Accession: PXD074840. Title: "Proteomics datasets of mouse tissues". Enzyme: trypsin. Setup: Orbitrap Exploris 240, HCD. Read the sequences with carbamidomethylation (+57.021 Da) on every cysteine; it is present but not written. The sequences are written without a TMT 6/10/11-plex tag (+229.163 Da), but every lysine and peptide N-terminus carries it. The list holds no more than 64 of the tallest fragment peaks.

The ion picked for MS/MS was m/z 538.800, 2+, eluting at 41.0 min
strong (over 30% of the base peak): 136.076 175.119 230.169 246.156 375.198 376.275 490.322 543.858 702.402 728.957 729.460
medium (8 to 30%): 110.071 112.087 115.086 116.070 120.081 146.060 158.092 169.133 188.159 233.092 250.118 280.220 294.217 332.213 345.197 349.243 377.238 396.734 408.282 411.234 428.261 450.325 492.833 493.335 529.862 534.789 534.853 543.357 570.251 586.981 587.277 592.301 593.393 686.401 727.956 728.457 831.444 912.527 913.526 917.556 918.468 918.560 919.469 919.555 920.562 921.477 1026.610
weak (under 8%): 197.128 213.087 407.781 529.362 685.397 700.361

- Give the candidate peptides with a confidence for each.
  {"FLPDEAR": "98%"}

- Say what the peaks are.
  230.169 → whole tag
175.119 → y_1
246.156 → y_2
490.322 → b_2
702.402 → b_4
375.198 → y_3
377.238 → b_1
120.081 → imm(F)
158.092 → y_1-NH3
831.444 → b_5
587.277 → y_5
112.087 → imm(R-NH3)
349.243 → a_1
570.251 → y_5-NH3
700.361 → y_6